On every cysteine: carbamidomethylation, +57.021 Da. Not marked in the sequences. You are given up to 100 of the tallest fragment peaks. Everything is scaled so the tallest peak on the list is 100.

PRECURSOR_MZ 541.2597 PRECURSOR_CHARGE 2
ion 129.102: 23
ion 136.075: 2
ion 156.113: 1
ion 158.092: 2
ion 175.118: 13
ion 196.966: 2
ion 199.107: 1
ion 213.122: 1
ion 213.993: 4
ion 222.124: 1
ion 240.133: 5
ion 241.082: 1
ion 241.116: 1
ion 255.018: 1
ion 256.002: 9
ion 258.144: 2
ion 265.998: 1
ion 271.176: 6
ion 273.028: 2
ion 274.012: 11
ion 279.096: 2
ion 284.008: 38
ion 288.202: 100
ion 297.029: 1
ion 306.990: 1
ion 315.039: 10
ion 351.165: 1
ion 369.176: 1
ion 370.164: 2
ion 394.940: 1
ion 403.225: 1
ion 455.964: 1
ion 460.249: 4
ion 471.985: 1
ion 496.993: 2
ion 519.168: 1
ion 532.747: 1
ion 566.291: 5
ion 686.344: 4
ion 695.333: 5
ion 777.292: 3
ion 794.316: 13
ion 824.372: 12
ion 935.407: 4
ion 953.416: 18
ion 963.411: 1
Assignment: KEEEYDIR - 0.99
Modifications: none
Molecular formula: C46H72N12O18
Matched intensity: 61%
Measured neutral mass: 1080.505 Da
Order taken from the database: none
Explained peaks:
mz,ion
175.118,y1
288.202,y2
403.225,y3
566.291,y4
695.333,y5
824.372,y6
953.416,y7
258.144,b2
794.316,b6
158.092,y1-NH3
271.176,y2-NH3
935.407,y7-H2O
240.133,b2-H2O
241.116,b2-NH3
369.176,b3-H2O
370.164,b3-NH3
777.292,b6-NH3
532.747,parent-NH3²⁺
279.096,internal YD
136.075,imm(Y)

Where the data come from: The sample was prepared from Homo sapiens. The fragments were produced by HCD.